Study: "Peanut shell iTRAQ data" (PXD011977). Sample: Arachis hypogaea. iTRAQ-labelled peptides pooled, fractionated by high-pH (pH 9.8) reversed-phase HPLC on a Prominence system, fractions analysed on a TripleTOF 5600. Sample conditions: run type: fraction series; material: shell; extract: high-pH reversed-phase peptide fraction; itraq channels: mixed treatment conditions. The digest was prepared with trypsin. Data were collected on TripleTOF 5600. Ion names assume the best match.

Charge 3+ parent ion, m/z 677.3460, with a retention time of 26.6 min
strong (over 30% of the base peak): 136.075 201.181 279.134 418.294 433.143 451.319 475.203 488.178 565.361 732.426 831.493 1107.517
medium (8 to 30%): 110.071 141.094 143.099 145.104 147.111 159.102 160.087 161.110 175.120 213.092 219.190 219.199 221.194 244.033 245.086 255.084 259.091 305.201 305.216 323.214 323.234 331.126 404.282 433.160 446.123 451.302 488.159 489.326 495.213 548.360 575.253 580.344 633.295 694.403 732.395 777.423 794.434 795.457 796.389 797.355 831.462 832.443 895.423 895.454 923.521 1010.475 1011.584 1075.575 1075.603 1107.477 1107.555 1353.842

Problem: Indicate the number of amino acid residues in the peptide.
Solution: Number of residues: 14.

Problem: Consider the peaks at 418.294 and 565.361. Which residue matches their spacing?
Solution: The gap comes to 147.067. The residue that fits is phenylalanine (F), residue mass 147.068.

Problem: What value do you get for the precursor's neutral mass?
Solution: 2029.016 Da, obtained as 3 × (m/z − 1.00728).

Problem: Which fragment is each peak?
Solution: 175.120: y1+ | 633.295: y5+ | 895.423: y7+ | 1107.517: y9+ | 418.294: b1+ | 565.361: b2+ | 694.403: b3+ | 795.457: b4+ | 923.521: b5+ | 136.075: imm Y

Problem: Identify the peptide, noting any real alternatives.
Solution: (itraq8)-IFETQPDVYNNTER
Estimated confidence: confident

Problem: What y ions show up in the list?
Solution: y1, y5, y7 and y9.

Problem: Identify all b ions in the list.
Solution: b1, b2, b3, b4 and b5.